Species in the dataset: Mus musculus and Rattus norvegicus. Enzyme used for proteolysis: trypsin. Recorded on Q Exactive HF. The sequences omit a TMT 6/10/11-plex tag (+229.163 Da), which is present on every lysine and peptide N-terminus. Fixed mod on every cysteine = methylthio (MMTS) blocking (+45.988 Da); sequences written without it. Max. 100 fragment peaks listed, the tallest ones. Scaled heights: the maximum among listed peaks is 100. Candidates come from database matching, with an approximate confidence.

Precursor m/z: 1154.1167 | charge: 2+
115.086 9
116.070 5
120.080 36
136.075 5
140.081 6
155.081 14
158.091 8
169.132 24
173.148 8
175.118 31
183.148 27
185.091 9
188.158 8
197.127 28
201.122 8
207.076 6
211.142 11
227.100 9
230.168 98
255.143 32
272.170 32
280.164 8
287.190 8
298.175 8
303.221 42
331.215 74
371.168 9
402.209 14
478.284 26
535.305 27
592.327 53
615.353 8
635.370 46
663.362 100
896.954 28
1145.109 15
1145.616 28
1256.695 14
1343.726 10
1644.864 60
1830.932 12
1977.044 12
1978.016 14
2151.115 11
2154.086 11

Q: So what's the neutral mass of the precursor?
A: 2306.219 Da, the result of (m/z minus 1.00728) times 2.

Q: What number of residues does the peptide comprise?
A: It has 21 residues.

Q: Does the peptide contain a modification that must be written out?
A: The answer is no.

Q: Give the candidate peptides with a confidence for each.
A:
#1 TFGGAPGFSLGSPLSSPVFPR | very strong, 99%

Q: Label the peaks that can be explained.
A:
120.080 → F immonium
155.081 → PG internal
158.091 → y1-NH3
169.132 → PV-CO internal
175.118 → y1
183.148 → PL-CO internal
185.091 → SP internal
197.127 → PV internal
201.122 → SL internal
211.142 → PL internal
230.168 → tag ion
255.143 → y2-NH3
272.170 → y2
280.164 → SPL-H2O internal
298.175 → SPL internal
303.221 → a1
331.215 → b1
402.209 → y3-NH3
478.284 → b2
535.305 → b3
592.327 → b4
615.353 → y5
635.370 → a5
663.362 → b5
1145.109 → precursor-H2O++
1145.616 → precursor-H2O++ isotope
1256.695 → y12
1343.726 → y13
1644.864 → y16

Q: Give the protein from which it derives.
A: Desmin (Des, P31001, Mus musculus), residues 17 to 37; number of other genes with the same peptide: 1.

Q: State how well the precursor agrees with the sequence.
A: The calculated m/z is 1154.1204, so the error is -3.2 ppm.

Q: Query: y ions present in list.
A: y1, y2, y5, y12, y13 and y16.